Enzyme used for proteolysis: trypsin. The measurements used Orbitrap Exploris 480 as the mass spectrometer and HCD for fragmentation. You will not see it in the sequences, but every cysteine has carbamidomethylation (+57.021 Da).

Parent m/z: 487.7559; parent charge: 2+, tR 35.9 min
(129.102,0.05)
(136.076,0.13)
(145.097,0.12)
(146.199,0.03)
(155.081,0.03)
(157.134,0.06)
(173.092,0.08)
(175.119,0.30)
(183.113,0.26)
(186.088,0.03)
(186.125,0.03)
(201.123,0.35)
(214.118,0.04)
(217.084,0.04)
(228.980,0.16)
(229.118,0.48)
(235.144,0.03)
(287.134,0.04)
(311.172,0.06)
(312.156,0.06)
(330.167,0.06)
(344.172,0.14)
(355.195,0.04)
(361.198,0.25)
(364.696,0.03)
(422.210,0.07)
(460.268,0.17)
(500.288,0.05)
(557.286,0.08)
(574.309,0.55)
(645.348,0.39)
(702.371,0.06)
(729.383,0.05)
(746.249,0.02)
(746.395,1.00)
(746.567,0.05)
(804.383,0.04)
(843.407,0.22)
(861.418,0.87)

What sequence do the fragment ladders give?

The precursor appears at m/z 487.7559 with charge 2+; its neutral mass is 973.497 Da.

Reading from the C-terminal end, the y series starts at water plus a proton (19.018):
y1 175.119: +156.101 = R
y2 361.198: +186.079 = W
y3 460.268: +99.070 = V
y4 574.309: +114.041 = N
y5 645.348: +71.039 = A
y6 746.395: +101.047 = T
y7 861.418: +115.023 = D
From the final y ion to the full peptide (MH+): 113.09 = L/I

b ions: N-terminus first, starting mass one proton (1.007):
b2 229.118: +228.111 = a gap consistent with D + L/I, or E + V, or M + P
b3 330.167: +101.049 = T

The spectrum is assigned to LDTANVWR, calculated mass 973.498 Da. The masses do not tell L from I, so that choice is not read from the ladders.

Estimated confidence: secure
Fragment matches:
int(TA-28)	145.097
int(TA-18)	155.081
int(TA)	173.092
y1	175.119
int(AN)	186.088
int(NV-28)	186.125
a2	201.123
int(NV)	214.118
int(DT)	217.084
b2	229.118
int(TAN)	287.134
b3-18	312.156
b3	330.167
y2-17	344.172
y2	361.198
y6-18^2	364.696
y7-18^2	422.210
y3	460.268
y4-17	557.286
y4	574.309
y5	645.348
y6	746.395
y7-18	843.407
y7	861.418